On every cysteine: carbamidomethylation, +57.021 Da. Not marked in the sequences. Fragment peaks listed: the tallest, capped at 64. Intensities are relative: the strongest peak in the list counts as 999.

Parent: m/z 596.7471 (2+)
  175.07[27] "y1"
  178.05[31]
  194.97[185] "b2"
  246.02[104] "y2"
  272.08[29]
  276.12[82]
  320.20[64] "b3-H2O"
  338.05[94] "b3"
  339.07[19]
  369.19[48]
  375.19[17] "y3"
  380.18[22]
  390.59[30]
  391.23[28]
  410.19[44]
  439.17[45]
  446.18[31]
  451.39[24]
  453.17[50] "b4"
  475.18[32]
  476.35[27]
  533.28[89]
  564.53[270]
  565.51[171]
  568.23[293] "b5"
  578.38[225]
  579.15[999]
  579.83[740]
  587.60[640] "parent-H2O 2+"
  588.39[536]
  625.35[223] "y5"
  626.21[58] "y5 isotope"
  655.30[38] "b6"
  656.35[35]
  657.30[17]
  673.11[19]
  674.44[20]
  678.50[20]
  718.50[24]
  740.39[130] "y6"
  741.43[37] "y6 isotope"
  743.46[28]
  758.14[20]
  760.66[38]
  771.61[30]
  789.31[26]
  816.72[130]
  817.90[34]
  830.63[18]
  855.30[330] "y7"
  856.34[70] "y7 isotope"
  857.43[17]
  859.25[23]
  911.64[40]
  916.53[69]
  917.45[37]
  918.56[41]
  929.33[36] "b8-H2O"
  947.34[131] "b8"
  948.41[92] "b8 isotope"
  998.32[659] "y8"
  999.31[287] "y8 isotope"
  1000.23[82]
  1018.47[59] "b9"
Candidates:
- GHE(me)DDSYEAR - fairly confident
Mods: methylation on E3
Molecular formula: C48H69N15O21
Monoisotopic mass: 1191.4792 Da
Error: +0.3 ppm
Intensity explained: 46%
Bonds covered: 8 of 9
From protein: Activity-dependent neuroprotector homeobox protein (ADNP, Q9H2P0)
Protein positions: 758-767
Organism: Homo sapiens
Residues the ladder does not order: G1-H2

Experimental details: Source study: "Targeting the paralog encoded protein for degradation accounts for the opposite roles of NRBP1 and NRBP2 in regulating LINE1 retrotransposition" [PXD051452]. Taxonomy: Homo sapiens. Experimental condition: strain: MCF-7; material: cells; extract: immunoprecipitate, in-gel trypsin digest. Digestion of the proteins employed trypsin. Low-resolution MS/MS; allow 0.5 m/z on fragment masses.